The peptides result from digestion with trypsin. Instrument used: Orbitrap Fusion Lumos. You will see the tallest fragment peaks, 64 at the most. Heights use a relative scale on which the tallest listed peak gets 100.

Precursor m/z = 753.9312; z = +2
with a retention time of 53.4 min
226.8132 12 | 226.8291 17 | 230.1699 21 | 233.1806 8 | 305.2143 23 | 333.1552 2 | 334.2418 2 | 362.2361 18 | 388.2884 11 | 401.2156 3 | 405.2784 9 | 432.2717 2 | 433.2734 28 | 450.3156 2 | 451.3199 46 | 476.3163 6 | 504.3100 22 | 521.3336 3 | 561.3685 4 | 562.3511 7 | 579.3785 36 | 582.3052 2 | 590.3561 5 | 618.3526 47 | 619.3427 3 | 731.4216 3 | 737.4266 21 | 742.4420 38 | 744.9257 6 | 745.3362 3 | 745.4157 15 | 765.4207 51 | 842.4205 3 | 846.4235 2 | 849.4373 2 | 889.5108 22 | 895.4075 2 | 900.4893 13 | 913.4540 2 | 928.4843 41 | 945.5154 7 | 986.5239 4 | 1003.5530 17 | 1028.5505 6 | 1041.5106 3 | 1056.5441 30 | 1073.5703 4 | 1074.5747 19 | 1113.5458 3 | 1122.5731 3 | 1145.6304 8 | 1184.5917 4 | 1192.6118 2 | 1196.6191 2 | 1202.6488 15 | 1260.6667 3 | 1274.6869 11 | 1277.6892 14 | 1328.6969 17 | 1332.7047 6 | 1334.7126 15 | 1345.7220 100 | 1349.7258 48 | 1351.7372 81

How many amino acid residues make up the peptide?
The peptide has 8 residues.

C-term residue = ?
Lysine (K).

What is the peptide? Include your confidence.
[+304.2071]-GAANFYQK[+304.2071]
Chance of being right: 0.99

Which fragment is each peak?
cleaved tag at 305.21, int ANF at 333.16, a1 at 334.24, b1 at 362.24, a2 at 405.28, b2 at 433.27, y1 at 451.32, a3 at 476.32, b3 at 504.31, y2-H2O at 561.37, y2-NH3 at 562.35, y2 at 579.38, a4 at 590.36, b4 at 618.35, a5 at 737.43, y3 at 742.44, p-H2O++ at 744.93, p-NH3++ at 745.42, b5 at 765.42, y4 at 889.51, a6 at 900.49, b6 at 928.48, y5-NH3 at 986.52, y5 at 1003.55, a7 at 1028.55, b7 at 1056.54, y7 at 1145.63

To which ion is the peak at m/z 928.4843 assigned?
m/z 928.4843: b6, the first 6 residues (GAANFY), charge 1+.

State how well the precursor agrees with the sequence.
The computed m/z is 753.9317; the error is therefore -0.6 ppm.